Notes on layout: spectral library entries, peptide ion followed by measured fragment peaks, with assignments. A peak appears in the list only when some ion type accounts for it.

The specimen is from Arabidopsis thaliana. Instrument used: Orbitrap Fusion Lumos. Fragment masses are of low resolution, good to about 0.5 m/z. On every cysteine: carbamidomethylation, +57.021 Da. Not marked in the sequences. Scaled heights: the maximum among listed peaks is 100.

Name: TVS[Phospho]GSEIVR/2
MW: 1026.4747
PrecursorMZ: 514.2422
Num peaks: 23
173.11 100 a2
175.11 9 y1
183.10 2 b2-H2O
201.10 24 b2
257.18 2 y2-NH3
270.13 4 b3-H3PO4
274.20 6 y2
327.16 2 b4-H3PO4
365.22 7 y7-H3PO4++
368.16 3 b3
387.29 7 y3
388.32 2 y3 13C
465.25 18 prec-H3PO4++
516.33 6 y4
517.31 2 y4 13C
603.34 7 y5
604.35 3 y5 13C
660.39 17 y6
661.35 8 y6 13C
729.37 72 y7-H3PO4
730.36 38 y7-H3PO4 13C
809.35 4 y7-H2O
827.35 26 y7
Estimated confidence: 0.99